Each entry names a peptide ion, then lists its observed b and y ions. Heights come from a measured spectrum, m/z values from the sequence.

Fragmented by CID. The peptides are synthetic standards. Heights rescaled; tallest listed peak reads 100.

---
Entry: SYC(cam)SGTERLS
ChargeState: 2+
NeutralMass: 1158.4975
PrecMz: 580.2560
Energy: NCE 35
mz: [219.134,251.103,303.166,375.193,375.235,411.133,455.208,471.193,498.165,504.278,527.735,536.740,555.187,605.325,656.234,662.347,749.379,785.277,909.409,941.378,1054.462]
I: [5,16,1,11,11,20,100,20,8,17,91,9,4,11,4,29,67,8,53,19,2]
ann: ["y2","b2","y5++","y7++","y3","b3","y8++","b8++","b4","y4","b9++","y9++","b5","y5","b6","y6","y7","b7","y8","b8","b9"]

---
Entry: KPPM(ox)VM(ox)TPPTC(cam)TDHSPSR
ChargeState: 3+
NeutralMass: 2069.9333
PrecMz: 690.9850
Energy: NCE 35
mz: [226.155,262.151,285.159,292.151,323.208,349.664,359.204,400.188,409.201,446.236,470.243,480.204,506.254,569.312,579.254,583.295,627.780,636.793,678.304,687.317,698.322,716.347,744.830,751.822,799.369,801.356,813.360,817.395,856.876,874.874,905.402,914.447,923.400,948.918,959.400,971.926,1011.500,1060.448,1112.548,1157.500,1254.553,1272.578,1488.653]
I: [20,8,9,30,11,14,65,17,9,35,10,18,31,40,13,72,100,31,44,1,23,6,8,8,23,11,24,40,39,6,9,30,56,18,7,16,8,25,3,13,9,2,3]
ann: ["b2","y2","b5++","y5++","b3","y6++","y3","y7++","b7++","y4","b4","y8++","b9++","b5","y10++","y5","y11++","b11++","y12++","b12++","y6","b6","b13++","y13++","y7","y14++","b14++","b7","b15++","y15++","b16++","b8","y16++","b17++","y8","y17++","b9","y9","b10","y10","y11","b11","b13"]

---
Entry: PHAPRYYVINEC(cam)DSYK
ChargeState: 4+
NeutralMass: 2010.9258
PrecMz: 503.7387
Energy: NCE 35
mz: [147.113,187.108,199.108,202.108,235.119,241.463,256.621,280.159,295.817,306.156,310.176,328.840,336.637,361.690,366.535,397.208,401.158,404.549,443.222,447.563,458.179,492.756,512.235,514.721,537.249,549.298,559.310,564.255,606.320,622.614,670.841,672.266,722.373,727.319,750.856,801.308,808.370,851.886,885.437,889.414,915.351,957.944,984.505,1028.435,1097.589]
I: [1,1,1,1,2,1,1,1,1,1,4,2,12,1,10,14,12,30,7,84,37,100,43,4,3,90,1,1,56,4,31,49,1,2,1,19,1,1,1,1,12,1,1,1,1]
ann: ["y1","b5+++","y3++","b4++","b2","b6+++","y4++","b5++","b7+++","b3","y2","b8+++","y5++","b6++","b9+++","y3","y6++","b10+++","b7++","b11+++","y7++","b8++","y4","y8++","y12+++","b9++","b5","y9++","b10++","b15+++","b11++","y5","b6","y11++","b12++","y6","b13++","b14++","b7","y14++","y7","y15++","b8","y8","b9"]

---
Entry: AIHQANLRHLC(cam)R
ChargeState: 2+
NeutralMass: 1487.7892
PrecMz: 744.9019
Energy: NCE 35
mz: [318.167,322.187,335.150,448.234,450.246,520.283,521.283,521.289,577.831,584.312,585.293,635.326,652.841,709.383,748.410,854.478,904.511,968.521,1039.558,1041.570,1154.654,1167.616,1314.685]
I: [6,30,10,19,22,7,24,24,16,18,100,37,43,19,11,11,55,2,7,21,19,2,32]
ann: ["b6++","b3","y2","y3","b4","y8++","b5","b9++","b10++","y9++","y4","b6","y10++","y11++","b7","y6","b8","y7","y8","b9","b10","y9","b11"]

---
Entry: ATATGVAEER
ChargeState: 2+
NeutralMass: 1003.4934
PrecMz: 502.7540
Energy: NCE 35
mz: [173.092,175.119,244.129,302.158,304.162,330.669,345.177,381.193,402.198,416.712,433.204,467.235,504.241,572.304,603.310,660.331,701.346,761.379,830.389,832.416,933.464]
I: [17,11,3,1,49,2,32,6,12,49,38,11,1,15,41,100,10,63,5,66,1]
ann: ["b2","y1","b3","y5++","y2","y6++","b4","y7++","b5","y8++","y3","y9++","y4","b7","y5","y6","b8","y7","b9","y8","y9"]

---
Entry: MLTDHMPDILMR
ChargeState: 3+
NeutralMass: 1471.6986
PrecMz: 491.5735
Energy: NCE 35
mz: [175.119,210.125,245.132,266.667,299.636,306.159,324.181,346.180,365.157,372.707,413.683,419.243,438.228,461.206,471.196,506.757,527.738,532.328,564.270,584.280,598.265,614.794,647.354,649.801,671.336,729.306,744.407,826.359,875.448,941.386,1012.507,1054.470]
I: [1,1,8,1,1,2,1,1,2,10,2,6,3,2,4,3,3,3,4,2,3,100,2,1,33,3,8,1,1,1,1,1]
ann: ["y1","y3++","b2","y4++","b5++","y2","y5++","b3","b6++","y6++","b7++","y3","y7++","b4","b8++","y8++","b9++","y4","y9++","b10++","b5","y10++","y5","b11++","y11++","b6","y6","b7","y7","b8","y8","b9"]

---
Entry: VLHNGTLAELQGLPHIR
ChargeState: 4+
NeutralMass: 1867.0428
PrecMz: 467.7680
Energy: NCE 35
mz: [142.425,175.119,212.471,213.135,213.160,232.634,261.661,274.164,288.203,311.669,311.859,318.203,346.714,350.219,354.873,368.211,378.552,403.730,410.743,416.247,425.262,468.937,506.951,521.283,522.315,524.793,527.623,531.806,552.637,565.318,567.325,588.822,590.332,617.333,622.331,623.867,635.399,673.875,674.391,692.420,702.902,722.401,735.415,806.452,820.479,828.452,847.473,933.563,935.495,1048.579,1062.605]
I: [1,1,1,2,2,1,11,1,2,12,12,3,29,4,12,12,41,15,37,19,2,1,2,1,50,10,1,88,6,1,100,4,7,8,16,19,2,1,1,19,1,1,17,6,1,1,1,1,5,1,1]
ann: ["y3+++","y1","y5+++","y3++","b2","b4++","y4++","y7+++","y2","b6++","y8+++","y5++","y6++","b3","y9+++","b7++","y10+++","b8++","y7++","y11+++","y3","y13+++","y14+++","b5","y4","b10++","b15+++","y9++","y15+++","b16+++","y10++","b11++","y16+++","b12++","b6","y11++","y5","b13++","y12++","y6","y13++","b14++","b7","b8","y7","y15++","b16++","y8","b9","b10","y9"]

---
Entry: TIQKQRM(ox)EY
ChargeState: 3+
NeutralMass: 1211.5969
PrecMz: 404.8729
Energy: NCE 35
mz: [182.081,215.139,236.150,300.179,307.634,311.124,343.198,371.663,435.711,451.747,458.159,471.293,499.740,516.269,556.282,614.260,742.319,755.452,902.488]
I: [1,10,1,1,1,1,1,2,3,1,1,1,100,5,7,1,1,1,1]
ann: ["y1","b2","b4++","b5++","y4++","y2","b3","y5++","y6++","b7++","y3","b4","y7++","b8++","y8++","y4","y5","b6","b7"]

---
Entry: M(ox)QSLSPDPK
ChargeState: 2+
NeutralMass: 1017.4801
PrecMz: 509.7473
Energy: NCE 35
mz: [147.113,228.626,244.166,272.142,276.101,359.193,363.133,372.200,436.230,456.245,476.217,543.277,563.249,656.361,660.302,743.393,775.329,871.452,872.382]
I: [1,1,92,1,22,2,10,1,1,20,8,29,23,17,1,50,100,2,1]
ann: ["y1","y4++","y2","y5++","b2","y3","b3","y7++","y8++","y4","b4","y5","b5","y6","b6","y7","b7","y8","b8"]

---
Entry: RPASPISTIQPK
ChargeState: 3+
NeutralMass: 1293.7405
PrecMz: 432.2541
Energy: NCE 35
mz: [243.158,244.166,254.161,255.145,293.682,311.687,325.198,337.198,355.203,372.224,405.727,412.230,442.266,462.269,485.308,509.283,521.301,526.298,569.827,574.825,586.356,622.367,673.388,709.399,786.472,810.447,883.525]
I: [1,6,2,53,9,58,1,62,30,14,23,16,4,19,33,5,1,22,1,1,25,37,100,5,1,1,1]
ann: ["y4++","y2","b2","b5++","y5++","b6++","b3","y6++","b7++","y3","b8++","b4","y8++","b9++","y4","b5","y10++","b10++","y11++","b11++","y5","b6","y6","b7","y7","b8","y8"]

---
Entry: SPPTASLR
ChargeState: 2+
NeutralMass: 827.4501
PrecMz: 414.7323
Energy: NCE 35
mz: [175.119,185.092,274.164,282.145,288.203,322.690,371.216,375.235,383.193,446.272,454.230,541.262,547.320,644.373,654.346,741.425]
I: [1,24,1,2,1,48,18,3,2,5,2,1,7,100,1,1]
ann: ["y1","b2","y5++","b3","y2","y6++","y7++","y3","b4","y4","b5","b6","y5","y6","b7","y7"]

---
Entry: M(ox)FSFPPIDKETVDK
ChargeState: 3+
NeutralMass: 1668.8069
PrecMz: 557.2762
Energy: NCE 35
mz: [181.108,262.140,295.111,296.153,360.200,361.208,382.143,417.714,462.256,474.256,522.782,529.212,540.265,571.309,591.298,604.786,626.264,644.843,655.310,688.359,704.844,719.393,761.893,762.358,834.420,836.401,947.504,951.428,1044.557,1141.610,1309.613]
I: [1,2,29,5,8,3,10,5,9,6,14,40,21,55,4,5,5,47,4,100,9,5,38,38,4,3,1,2,3,2,1]
ann: ["y3++","y2","b2","y5++","y6++","y3","b3","y7++","y4","y8++","y9++","b4","b9++","y10++","y5","b10++","b5","y11++","b11++","y12++","b12++","y6","y13++","b13++","y7","b7","y8","b8","y9","y10","b11"]

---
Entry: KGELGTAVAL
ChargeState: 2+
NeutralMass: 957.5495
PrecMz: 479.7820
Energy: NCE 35
mz: [132.102,186.124,203.139,243.140,302.207,315.166,329.182,373.245,378.716,414.235,428.250,474.292,485.272,531.314,586.320,644.398,657.357,756.425,773.440,827.462,830.462]
I: [1,1,43,1,4,2,1,3,10,62,5,1,1,3,4,2,11,100,1,78,1]
ann: ["y1","b2","y2","b5++","y3","b3","b7++","y4","b8++","b9++","b4","y5","b5","y6","b6","y7","b7","b8","y8","b9","y9"]